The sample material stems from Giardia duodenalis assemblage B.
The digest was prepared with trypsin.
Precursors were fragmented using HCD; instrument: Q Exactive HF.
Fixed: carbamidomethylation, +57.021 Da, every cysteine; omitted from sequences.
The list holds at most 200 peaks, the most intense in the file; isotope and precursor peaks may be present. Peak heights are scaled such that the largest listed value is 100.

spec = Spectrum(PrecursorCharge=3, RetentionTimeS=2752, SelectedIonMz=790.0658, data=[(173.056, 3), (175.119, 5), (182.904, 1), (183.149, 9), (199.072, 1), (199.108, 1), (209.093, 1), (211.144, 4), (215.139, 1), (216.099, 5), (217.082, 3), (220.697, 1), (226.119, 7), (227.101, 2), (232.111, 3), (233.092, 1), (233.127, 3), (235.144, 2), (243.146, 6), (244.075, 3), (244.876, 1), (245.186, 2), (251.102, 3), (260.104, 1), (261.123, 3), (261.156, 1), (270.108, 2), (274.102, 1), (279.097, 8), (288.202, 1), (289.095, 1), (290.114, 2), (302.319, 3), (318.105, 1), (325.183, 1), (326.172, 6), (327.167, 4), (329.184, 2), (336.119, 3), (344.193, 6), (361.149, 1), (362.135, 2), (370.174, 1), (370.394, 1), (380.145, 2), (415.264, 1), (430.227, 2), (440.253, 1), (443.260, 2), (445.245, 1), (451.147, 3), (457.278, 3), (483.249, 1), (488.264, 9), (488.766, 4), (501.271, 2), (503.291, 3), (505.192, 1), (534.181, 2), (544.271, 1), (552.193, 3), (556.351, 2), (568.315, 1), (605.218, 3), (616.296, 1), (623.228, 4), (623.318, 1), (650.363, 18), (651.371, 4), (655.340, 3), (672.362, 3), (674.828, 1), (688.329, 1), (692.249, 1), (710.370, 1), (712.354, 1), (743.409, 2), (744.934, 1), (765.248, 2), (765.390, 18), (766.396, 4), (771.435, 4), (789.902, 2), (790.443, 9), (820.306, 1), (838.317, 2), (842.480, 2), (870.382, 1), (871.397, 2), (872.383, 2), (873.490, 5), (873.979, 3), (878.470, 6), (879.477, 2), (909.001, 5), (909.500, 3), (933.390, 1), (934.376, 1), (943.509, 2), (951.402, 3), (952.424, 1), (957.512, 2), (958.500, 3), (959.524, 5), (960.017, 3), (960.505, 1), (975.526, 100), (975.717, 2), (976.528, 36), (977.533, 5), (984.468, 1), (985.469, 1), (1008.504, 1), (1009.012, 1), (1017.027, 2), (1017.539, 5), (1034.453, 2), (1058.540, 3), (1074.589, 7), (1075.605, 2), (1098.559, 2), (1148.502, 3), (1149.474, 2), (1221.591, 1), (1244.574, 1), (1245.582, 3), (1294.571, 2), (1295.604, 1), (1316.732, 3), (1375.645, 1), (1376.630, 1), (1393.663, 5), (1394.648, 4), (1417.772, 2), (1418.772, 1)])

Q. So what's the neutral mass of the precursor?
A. The value is 2367.176 Da, the product of (m/z − 1.00728) and 3.

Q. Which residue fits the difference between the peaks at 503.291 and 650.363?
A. The spacing of 147.072 matches phenylalanine (F), whose residue mass is 147.068.

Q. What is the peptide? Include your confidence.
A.
* GDYDTASQLTNKVPLDFTNLR	near certain

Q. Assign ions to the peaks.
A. 173.056 is b2, 175.119 is y1, 183.149 is internal-PL-28, 199.072 is internal-DT-18, 211.144 is internal-PL, 215.139 is internal-LT, 216.099 is internal-SQ, 217.082 is internal-DT, 243.146 is y4-18^2, 251.102 is internal-DY-28, 279.097 is internal-DY, 288.202 is y2, 318.105 is b3-18, 326.172 is internal-PLD, 329.184 is internal-SQL, 336.119 is b3, 344.193 is internal-TNK, 362.135 is internal-YDT-18, 380.145 is internal-YDT, 430.227 is internal-SQLT, 443.260 is internal-TNKV, 451.147 is b4, 457.278 is internal-LTNK, 488.264 is y8^2, 488.766 is y8^2 M+1, 503.291 is y4, 534.181 is b5-18, 552.193 is b5, 605.218 is b6-18, 623.228 is b6, 650.363 is y5, 651.371 is y5 M+1, 688.329 is b13-18^2, 692.249 is b7-18, 765.390 is y6, 766.396 is y6 M+1, 820.306 is b8-18, 838.317 is b8, 873.490 is y15^2, 878.470 is y7, 879.477 is y7 M+1, 909.001 is y16^2, 909.500 is y16^2 M+1, 933.390 is b9-18, 934.376 is b9-17, 951.402 is b9, 957.512 is y8-18, 958.500 is y8-17, 959.524 is y17^2, 975.526 is y8, 976.528 is y8 M+1, 977.533 is y8 M+2, 1008.504 is y18-17^2, 1009.012 is y18-17^2 M+1, 1017.027 is y18^2, 1034.453 is b10-18, 1074.589 is y9, 1098.559 is y19^2, 1148.502 is b11-18, 1149.474 is b11-17, 1294.571 is b12, 1316.732 is y11, 1375.645 is b13-18, 1376.630 is b13-17, 1393.663 is b13, 1417.772 is y12, 1418.772 is y12 M+1

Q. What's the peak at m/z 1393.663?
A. m/z 1393.663, ion b13, the first 13 residues (GDYDTASQLTNKV), charge 1+.

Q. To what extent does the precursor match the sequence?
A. By calculation the m/z is 790.0642, which means an error of +2.1 ppm.